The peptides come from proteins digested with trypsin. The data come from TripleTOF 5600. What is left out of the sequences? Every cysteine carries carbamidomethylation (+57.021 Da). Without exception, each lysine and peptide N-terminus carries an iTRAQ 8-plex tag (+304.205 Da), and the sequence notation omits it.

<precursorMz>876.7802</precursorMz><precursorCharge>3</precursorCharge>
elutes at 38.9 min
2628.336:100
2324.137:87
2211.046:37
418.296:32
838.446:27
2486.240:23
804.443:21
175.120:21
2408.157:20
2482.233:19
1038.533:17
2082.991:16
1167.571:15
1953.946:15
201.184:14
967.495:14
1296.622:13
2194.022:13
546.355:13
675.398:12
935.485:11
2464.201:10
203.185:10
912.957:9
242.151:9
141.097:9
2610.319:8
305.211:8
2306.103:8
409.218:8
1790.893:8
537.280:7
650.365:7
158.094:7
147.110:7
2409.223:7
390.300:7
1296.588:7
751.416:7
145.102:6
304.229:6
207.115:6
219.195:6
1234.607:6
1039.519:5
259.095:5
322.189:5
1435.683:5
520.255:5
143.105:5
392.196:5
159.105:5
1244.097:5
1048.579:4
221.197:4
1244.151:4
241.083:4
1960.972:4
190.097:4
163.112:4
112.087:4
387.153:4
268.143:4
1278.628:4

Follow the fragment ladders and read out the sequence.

For the precursor at m/z 876.7802 in charge state 3+, the neutral mass is 2627.319 Da.

y ladder, read from the C-terminal end, beginning with water plus a proton (19.018):
y1 175.120: +156.102 = R
y2 322.189: +147.069 = F
y3 409.218: +87.029 = S
y4 537.280: +128.062 = Q
y5 650.365: +113.085 = L/I
y6 751.416: +101.051 = T
y7 838.446: +87.030 = S
y8 967.495: +129.049 = E
y9 1038.533: +71.038 = A
y10 1167.571: +129.038 = E
y11 1296.622: +129.051 = E
y? 1953.946: +657.324 = a gap (residues unknown)
y? 2082.991: +129.045 = E
y? 2211.046: +128.055 = Q
Step from the last y ion to MH+: 417.28 = L/I with the terminal +304.21

The b ladder begins at 1.007 (a proton) and is read from the N-terminus:
b1 418.296: +417.289 = L/I with the terminal +304.21
b2 546.355: +128.059 = Q
b3 675.398: +129.043 = E
b4 804.443: +129.045 = E
b5 935.485: +131.042 = M
b6 1048.579: +113.094 = L/I
b? 1790.893: +742.314 = a gap (residues unknown)

Joining the ladders at b 1048.579 and y 1296.622: 284.13 = a gap that may be F + H (this step gives no order)

Putting the steps together: LQEEML<gap 284.13>EEAESTLQSFR. This is not a full sequence. Each L may be isoleucine.

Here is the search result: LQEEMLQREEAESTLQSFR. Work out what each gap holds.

QR accounts for the 284.13 gap (calc. 284.160).
Its calculated mass is 2627.317 Da, and the precursor gives 2627.319.

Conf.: almost certain, 99%
Matched peaks: {"immonium R-NH3": 112.087, "y1-NH3": 158.094, "y1": 175.120, "EE-H2O internal": 241.083, "LQ internal": 242.151, "EE internal": 259.095, "tag ion": 305.211, "y2": 322.189, "QEE internal": 387.153, "a1": 390.300, "y3-NH3": 392.196, "y3": 409.218, "b1": 418.296, "y4-NH3": 520.255, "y4": 537.280, "b2": 546.355, "y5": 650.365, "b3": 675.398, "y6": 751.416, "b4": 804.443, "y7": 838.446, "y15^2+": 912.957, "b5": 935.485, "y8": 967.495, "y9": 1038.533, "b6": 1048.579, "y10": 1167.571, "y11": 1296.622, "y12-NH3": 1435.683, "b12": 1790.893, "y16": 1953.946, "b14-H2O": 1960.972, "y17": 2082.991, "y18-NH3": 2194.022, "y18": 2211.046, "p": 2628.336}